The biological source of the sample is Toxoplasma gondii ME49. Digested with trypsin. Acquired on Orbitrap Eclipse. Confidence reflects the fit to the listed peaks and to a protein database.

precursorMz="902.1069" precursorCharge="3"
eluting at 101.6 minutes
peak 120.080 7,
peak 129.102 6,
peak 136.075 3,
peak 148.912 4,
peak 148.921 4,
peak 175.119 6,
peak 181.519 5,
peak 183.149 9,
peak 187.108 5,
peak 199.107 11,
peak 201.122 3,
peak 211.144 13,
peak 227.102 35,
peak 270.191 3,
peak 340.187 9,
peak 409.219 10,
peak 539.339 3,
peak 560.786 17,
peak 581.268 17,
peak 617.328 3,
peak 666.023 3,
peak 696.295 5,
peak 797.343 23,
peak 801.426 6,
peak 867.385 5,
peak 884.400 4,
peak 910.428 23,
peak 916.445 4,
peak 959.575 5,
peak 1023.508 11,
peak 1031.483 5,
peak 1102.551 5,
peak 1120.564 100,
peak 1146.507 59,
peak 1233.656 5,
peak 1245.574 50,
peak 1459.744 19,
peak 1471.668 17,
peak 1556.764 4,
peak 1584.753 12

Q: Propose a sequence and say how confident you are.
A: LRAPTFDDDDVPEIPLITDGDFSR (0.99)

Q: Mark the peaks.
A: 1120.564 y10 | 1146.507 b10 | 1245.574 b11 | 227.102 int(PE) | 797.343 y7 | 910.428 y8 | 1459.744 y13 | 1471.668 b13 | 581.268 y5 | 560.786 y10^2+ | 211.144 int(IP) | 1584.753 b14 | 199.107 int(PT) | 1023.508 y9 | 409.219 y3 | 183.149 int(IP-CO) | 340.187 int(PEI) | 120.080 Imm-F | 175.119 y1 | 801.426 b7 | 1031.483 b9 | 696.295 y6 | 1102.551 y10-H2O | 1233.656 y11 | 916.445 b8 | 1556.764 a14 | 617.328 y11^2+ | 270.191 b2

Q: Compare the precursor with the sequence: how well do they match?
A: The calculated value is m/z 902.1082, and the resulting error is -1.4 ppm.

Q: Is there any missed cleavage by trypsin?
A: The count is 1, after R2.